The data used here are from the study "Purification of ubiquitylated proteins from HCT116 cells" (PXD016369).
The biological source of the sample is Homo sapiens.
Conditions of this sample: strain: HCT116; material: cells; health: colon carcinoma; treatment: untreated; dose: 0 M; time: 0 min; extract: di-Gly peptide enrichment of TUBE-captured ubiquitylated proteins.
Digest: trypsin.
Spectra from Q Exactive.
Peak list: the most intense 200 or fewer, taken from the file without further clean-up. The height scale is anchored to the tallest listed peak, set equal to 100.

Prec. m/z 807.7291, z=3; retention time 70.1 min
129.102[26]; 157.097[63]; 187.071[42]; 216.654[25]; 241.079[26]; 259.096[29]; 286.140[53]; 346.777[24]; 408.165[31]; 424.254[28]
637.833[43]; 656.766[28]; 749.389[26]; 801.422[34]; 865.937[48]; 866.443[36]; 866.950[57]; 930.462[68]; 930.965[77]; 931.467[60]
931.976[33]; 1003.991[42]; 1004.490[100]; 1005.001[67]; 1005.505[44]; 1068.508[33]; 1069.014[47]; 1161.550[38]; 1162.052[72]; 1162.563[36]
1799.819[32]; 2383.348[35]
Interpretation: VGEEFEEQTVDGRPC[+57.0215]K[+114.0429]SLVK
Confidence in the match: 85%
Also possible: VGEEFEEQTVDGRPC[+57.0215]KSLVK[+114.0429] (5%)
Molecular formula: C102H165N29O37S; Monoisotopic mass: 2420.1642 Da; Mass error: +0.5 ppm; Matched intensity: 59%; Bond coverage: 7 of 19; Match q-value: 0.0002; Organism: Homo sapiens
Marked peaks (top candidate): 129.102 -> a2, 157.097 -> b2, 286.140 -> b3, 801.422 -> y13²⁺, 865.937 -> y14²⁺, 866.443 -> y14²⁺ M+1, 866.950 -> y14²⁺ M+2, 930.462 -> y15²⁺, 930.965 -> y15²⁺ M+1, 931.467 -> y15²⁺ M+2, 931.976 -> y15²⁺ M+3, 1003.991 -> y16²⁺, 1068.508 -> y17²⁺, 1069.014 -> y17²⁺ M+1, 1161.550 -> y19²⁺, 1162.052 -> y19²⁺ M+1, 1162.563 -> y19²⁺ M+2